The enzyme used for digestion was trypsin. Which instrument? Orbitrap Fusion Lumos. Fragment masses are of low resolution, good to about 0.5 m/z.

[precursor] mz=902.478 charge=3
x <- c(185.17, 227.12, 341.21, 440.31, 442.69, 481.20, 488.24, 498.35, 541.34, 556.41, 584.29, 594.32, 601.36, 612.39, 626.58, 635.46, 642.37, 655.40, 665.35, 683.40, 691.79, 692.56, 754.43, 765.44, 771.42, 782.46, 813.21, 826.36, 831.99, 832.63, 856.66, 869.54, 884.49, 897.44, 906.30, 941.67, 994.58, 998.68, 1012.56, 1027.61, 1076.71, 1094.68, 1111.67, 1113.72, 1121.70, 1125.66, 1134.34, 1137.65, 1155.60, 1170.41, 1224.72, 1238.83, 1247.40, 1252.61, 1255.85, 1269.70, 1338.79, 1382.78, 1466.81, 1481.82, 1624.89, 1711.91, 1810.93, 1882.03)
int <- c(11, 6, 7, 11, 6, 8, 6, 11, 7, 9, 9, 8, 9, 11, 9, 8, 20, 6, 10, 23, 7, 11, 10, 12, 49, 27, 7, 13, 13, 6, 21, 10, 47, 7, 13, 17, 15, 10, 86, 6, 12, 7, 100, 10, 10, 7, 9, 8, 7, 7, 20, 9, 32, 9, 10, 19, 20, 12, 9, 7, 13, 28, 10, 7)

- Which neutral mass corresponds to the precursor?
  Taking the proton mass 1.00728 off the m/z and then multiplying by 3 gives 2704.412 Da.

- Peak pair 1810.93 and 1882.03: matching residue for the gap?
  Spacing 71.10 -> alanine (A), residue mass 71.04.

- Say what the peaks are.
  a(2) = 185.17 | y(4) = 440.31 | y(8)²⁺ = 442.69 | y(5) = 541.34 | y(10)²⁺ = 556.41 | y(6) = 642.37 | a(7) = 683.40 | y(7)-NH3 = 754.43 | y(7) = 771.42 | y(15)²⁺ = 813.21 | y(24)³⁺ = 831.99 | y(16)²⁺ = 856.66 | y(8) = 884.49 | y(17)²⁺ = 906.30 | y(18)²⁺ = 941.67 | b(10) = 994.58 | y(9) = 1012.56 | y(10)-NH3 = 1094.68 | y(10) = 1111.67 | b(12)-NH3 = 1121.70 | y(22)²⁺ = 1134.34 | y(11) = 1224.72 | y(24)²⁺ = 1247.40 | y(12) = 1338.79 | y(13) = 1466.81 | b(15) = 1481.82 | y(15) = 1624.89 | y(16) = 1711.91 | y(17) = 1810.93 | y(18) = 1882.03

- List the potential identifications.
  LVPENGTLAVSGTQNIVQIETTHAGR
Match confidence: 0.99